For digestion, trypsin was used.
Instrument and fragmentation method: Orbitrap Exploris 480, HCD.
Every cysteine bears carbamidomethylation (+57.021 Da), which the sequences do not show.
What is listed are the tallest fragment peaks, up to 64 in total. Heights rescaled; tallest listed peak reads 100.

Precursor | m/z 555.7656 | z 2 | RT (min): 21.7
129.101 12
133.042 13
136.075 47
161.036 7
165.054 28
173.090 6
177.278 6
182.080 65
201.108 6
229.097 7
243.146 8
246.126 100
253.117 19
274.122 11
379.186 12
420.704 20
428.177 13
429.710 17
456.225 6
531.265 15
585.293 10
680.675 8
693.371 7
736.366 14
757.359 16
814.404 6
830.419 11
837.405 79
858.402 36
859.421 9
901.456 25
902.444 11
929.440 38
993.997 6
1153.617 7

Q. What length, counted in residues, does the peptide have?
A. Its length is 9 residues.

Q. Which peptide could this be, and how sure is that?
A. CITRPETAY
Estimated confidence: 99%

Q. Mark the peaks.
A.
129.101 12 unassigned
133.042 13 a1
136.075 47 imm. Y
161.036 7 unassigned
165.054 28 unassigned
173.090 6 internal TA
177.278 6 unassigned
182.080 65 y1
201.108 6 unassigned
229.097 7 unassigned
243.146 8 unassigned
246.126 100 a2
253.117 19 y2
274.122 11 b2
379.186 12 b6²⁺
420.704 20 b7-H2O²⁺
428.177 13 unassigned
429.710 17 b7²⁺
456.225 6 b8-H2O²⁺
531.265 15 b4
585.293 10 unassigned
680.675 8 unassigned
693.371 7 unassigned
736.366 14 y6
757.359 16 b6
814.404 6 unassigned
830.419 11 a7
837.405 79 y7
858.402 36 b7
859.421 9 unassigned
901.456 25 a8
902.444 11 unassigned
929.440 38 b8
993.997 6 unassigned
1153.617 7 unassigned

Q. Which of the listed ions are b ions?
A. b2, b4, b6, b7 and b8.

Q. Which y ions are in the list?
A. y1, y2, y6 and y7.

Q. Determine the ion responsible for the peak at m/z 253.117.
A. The m/z 253.117 peak is y2, meaning the last 2 residues (AY), charge 1+.